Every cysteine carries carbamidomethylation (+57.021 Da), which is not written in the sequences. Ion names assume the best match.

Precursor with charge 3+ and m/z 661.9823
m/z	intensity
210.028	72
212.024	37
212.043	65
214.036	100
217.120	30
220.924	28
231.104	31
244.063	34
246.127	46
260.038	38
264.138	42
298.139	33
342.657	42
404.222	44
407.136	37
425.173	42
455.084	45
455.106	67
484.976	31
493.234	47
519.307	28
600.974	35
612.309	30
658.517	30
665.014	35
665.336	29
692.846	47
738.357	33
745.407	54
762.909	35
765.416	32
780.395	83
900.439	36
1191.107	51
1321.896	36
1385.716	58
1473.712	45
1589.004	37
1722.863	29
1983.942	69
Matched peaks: y9^2 = 519.307, y14^2 = 780.395, y15 +Y = 1722.863, y12-NH3^2 = 692.846, b3-H2O = 407.136, p = 1983.942
Candidates, best first: {"CTYGTGCFLLYNTGTKK": "60%"}

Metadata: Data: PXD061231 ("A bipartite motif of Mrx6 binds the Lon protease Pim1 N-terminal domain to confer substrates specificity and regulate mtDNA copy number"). The biological source of the sample is Saccharomyces cerevisiae. Experimental condition: material: mitochondria. Protein cleavage by trypsin. Instrument used: impact II. The software merged each recognised isotope cluster into one peak at charge 1.